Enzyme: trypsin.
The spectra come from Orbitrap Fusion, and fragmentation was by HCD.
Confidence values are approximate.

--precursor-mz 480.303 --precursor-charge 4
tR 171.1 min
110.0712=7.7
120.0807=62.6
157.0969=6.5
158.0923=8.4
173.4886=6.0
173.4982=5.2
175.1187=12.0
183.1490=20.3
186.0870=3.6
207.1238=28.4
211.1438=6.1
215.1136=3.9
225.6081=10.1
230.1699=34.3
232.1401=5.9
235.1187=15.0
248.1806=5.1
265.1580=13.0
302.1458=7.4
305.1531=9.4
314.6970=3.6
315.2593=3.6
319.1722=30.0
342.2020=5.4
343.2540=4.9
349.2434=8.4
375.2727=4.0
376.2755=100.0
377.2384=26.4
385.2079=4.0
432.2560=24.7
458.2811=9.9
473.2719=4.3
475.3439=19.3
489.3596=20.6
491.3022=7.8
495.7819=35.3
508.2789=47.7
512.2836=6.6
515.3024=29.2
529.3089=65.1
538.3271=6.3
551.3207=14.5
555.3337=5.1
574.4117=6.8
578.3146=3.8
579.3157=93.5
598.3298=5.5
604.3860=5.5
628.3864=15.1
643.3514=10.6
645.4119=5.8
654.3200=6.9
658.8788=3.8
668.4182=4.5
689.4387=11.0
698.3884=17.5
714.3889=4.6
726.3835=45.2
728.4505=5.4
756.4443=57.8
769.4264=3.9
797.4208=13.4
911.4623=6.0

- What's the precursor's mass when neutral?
  1917.183 Da [(m/z − 1.00728) × 4].

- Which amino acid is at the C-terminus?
  Lysine, symbol K.

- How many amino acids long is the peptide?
  A total of 13 residues.

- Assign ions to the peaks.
  110.0712 H immonium | 230.1699 intact tag | 315.2593 a1 | 343.2540 b1 | 376.2755 y1 | 489.3596 y2 | 495.7819 b7^2+ | 515.3024 b3 | 628.3864 b4 | 658.8788 b10^2+ | 728.4505 a5 | 756.4443 b5

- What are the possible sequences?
  (tmt)-IGDLQPHIVNLLK(tmt)
Confidence: confident, 99%
Probably co-isolated: (tmt)-FMAFANPLSGR (3+), giving 175.1187 y1 | 232.1401 y2 | 319.1722 y3 | 432.2560 y4 | 508.2789 b2 | 529.3089 y5 | 579.3157 b3 | 643.3514 y6 | 714.3889 y7 | 726.3835 b4 | 797.4208 b5 | 911.4623 b6